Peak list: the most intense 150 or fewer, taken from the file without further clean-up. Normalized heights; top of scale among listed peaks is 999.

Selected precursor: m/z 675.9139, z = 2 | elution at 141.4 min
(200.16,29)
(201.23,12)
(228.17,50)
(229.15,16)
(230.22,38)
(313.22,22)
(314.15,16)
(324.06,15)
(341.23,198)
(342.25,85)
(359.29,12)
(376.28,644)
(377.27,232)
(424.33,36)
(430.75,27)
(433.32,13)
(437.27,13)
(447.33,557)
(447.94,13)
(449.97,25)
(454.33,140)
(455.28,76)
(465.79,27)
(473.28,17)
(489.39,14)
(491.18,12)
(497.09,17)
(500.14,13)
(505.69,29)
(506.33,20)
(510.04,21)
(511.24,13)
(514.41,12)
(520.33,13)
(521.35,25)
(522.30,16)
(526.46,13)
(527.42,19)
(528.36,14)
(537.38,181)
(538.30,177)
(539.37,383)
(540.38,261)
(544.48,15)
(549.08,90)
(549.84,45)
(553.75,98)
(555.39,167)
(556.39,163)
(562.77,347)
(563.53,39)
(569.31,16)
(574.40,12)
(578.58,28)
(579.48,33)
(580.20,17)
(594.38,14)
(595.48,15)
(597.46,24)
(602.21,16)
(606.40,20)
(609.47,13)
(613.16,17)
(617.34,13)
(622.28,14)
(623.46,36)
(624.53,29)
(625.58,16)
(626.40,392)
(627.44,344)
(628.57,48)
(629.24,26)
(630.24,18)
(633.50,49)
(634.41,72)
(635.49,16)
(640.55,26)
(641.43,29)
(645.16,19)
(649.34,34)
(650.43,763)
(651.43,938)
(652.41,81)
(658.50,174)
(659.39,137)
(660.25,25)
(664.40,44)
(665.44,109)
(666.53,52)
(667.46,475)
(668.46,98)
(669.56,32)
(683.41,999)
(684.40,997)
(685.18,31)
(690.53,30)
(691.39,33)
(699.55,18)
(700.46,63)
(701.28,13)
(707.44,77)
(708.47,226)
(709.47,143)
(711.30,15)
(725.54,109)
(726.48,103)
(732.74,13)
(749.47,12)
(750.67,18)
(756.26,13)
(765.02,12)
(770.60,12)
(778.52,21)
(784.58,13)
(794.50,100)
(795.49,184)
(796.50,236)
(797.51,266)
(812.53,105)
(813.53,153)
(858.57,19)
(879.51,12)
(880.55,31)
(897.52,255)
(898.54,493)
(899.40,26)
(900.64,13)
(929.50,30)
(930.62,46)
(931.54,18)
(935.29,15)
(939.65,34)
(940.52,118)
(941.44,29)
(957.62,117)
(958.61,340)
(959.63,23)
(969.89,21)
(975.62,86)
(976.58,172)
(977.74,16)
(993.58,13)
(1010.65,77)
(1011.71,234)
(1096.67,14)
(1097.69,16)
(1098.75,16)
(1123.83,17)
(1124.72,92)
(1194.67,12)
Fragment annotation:
  200.16 a2
  228.17 b2
  313.22 a3
  341.23 b3
  376.28 y1
  377.27 y1+i
  454.33 b4
  521.35 y2-H2O
  537.38 b5-H2O
  539.37 y2
  555.39 b5
  562.77 y8²⁺
  626.40 y3
  650.43 b6-H2O
  651.43 b6-NH3
  652.41 b6-NH3+i
  665.44 y4-H2O
  666.53 y4-H2O+i
  668.46 b6
  669.56 b6+i
  683.41 y4
  707.44 b7-H2O
  708.47 b7-NH3
  725.54 b7
  778.52 y5-H2O
  794.50 b8-H2O
  795.49 b8-NH3
  796.50 y5
  812.53 b8
  880.55 y6-NH3
  897.52 y6
  957.62 b9-H2O
  975.62 b9
  1010.65 y7
Top hit: NILLTIGSYK[TMT6plex]
Estimated confidence: near certain, 99%
PTMs: a TMT 6/10/11-plex tag on K10
Intensity explained: 49%
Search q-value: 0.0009
Protein match: Multifunctional protein CAD (CAD, P27708)
Location: 1314-1323
Observed mass: 1349.813 Da
Order taken from the database: N1-I2

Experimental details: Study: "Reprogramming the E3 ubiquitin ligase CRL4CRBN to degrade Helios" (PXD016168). The material is from Homo sapiens. Sample conditions: run type: fraction series; strain: Jurkat; material: cells; health: T-cell acute lymphoblastic leukemia cell line; time: 4 hours; tmt channels: vehicle (DMSO) x3, ALV1 1 µM, ALV2 1 µM; fraction: 24. Digestion protease: trypsin. Recorded with CID fragmentation (instrument: Orbitrap Fusion Lumos). Fragment m/z values are accurate only to about 0.5.